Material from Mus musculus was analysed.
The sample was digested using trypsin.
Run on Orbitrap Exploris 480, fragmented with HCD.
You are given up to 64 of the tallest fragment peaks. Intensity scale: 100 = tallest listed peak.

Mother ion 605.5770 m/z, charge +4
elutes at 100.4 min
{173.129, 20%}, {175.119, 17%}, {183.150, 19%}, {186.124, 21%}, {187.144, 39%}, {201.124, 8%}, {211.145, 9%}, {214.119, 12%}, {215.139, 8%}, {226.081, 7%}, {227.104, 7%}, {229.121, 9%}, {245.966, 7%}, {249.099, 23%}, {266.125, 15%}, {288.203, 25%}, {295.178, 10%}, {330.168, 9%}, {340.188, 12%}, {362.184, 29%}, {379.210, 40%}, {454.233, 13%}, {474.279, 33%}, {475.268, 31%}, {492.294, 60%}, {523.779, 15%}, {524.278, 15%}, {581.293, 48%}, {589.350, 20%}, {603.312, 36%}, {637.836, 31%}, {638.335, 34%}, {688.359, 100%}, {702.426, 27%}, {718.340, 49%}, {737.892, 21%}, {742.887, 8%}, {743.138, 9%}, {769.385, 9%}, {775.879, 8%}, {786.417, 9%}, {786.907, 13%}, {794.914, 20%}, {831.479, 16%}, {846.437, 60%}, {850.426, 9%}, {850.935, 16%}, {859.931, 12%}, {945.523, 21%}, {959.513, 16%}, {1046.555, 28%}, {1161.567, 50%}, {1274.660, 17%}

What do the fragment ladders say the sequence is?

At charge 4+, a precursor m/z of 605.5770 gives a neutral mass of 2418.279 Da.

y series | from C-terminus | start H2O + H+ (19.018):
y1 175.119: +156.101 = R
y2 288.203: +113.084 = L/I
y 603.312: +315.109 = a mass that would fit E + W
y 718.340: +115.028 = D
y 846.437: +128.097 = K
y 959.513: +113.076 = L/I
y 1046.555: +87.042 = S
y 1161.567: +115.012 = D
y 1274.660: +113.093 = L/I
MH+ exceeds the last y ion by 1144.63, corresponding to unidentified residues

For the b series, read from the N-terminus and start from a proton (1.007):
b2 266.125: +265.118 = a mass that would fit H + Q
b3 379.210: +113.085 = L/I
b4 492.294: +113.084 = L/I
b5 589.350: +97.056 = P
b6 702.426: +113.076 = L/I
b7 831.479: +129.053 = E
b8 945.523: +114.044 = N

b 945.523 plus y 1274.660 differs from the neutral mass plus two protons by 200.11 = a mass that would fit L/I + S, or T + V

Reading, N- to C-terminus: (265.118 Da)LLPLEN(200.11 Da)LDSLKD(315.109 Da)LR (unresolved stretches are given as masses). L stands for leucine or isoleucine, which have the same mass.

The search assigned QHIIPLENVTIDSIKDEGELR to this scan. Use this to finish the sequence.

Gap 265.118 -> QH (265.117)
Gap 200.11 -> VT (200.116)
Gap 315.109 -> EGE (315.107)
Total: 2418.275 Da calculated, 2418.279 Da from the precursor.

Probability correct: 99%
Peak identities: 173.129 [internal VT-28]; 175.119 [y1]; 183.150 [internal IP-28]; 186.124 [internal NV-28]; 187.144 [internal TI-28]; 201.124 [internal VT]; 211.145 [internal IP]; 214.119 [internal NV]; 215.139 [internal TI]; 229.121 [y4-17(2+)]; 249.099 [b2-17]; 266.125 [b2]; 288.203 [y2]; 295.178 [b5(2+)]; 330.168 [internal TID]; 340.188 [internal PLE]; 362.184 [b3-17]; 379.210 [b3]; 454.233 [internal PLEN]; 474.279 [b4-18]; 475.268 [b4-17]; 492.294 [b4]; 523.779 [y9(2+)]; 524.278 [y9(2+) isotope]; 581.293 [y10(2+)]; 589.350 [b5]; 603.312 [y5]; 637.836 [y11(2+)]; 638.335 [y11(2+) isotope]; 688.359 [y12(2+)]; 702.426 [b6]; 718.340 [y6]; 737.892 [y13(2+)]; 794.914 [y14(2+)]; 831.479 [b7]; 846.437 [y7]; 850.426 [y15-18(2+)]; 850.935 [y15-17(2+)]; 945.523 [b8]; 959.513 [y8]; 1046.555 [y9]; 1161.567 [y10]; 1274.660 [y11]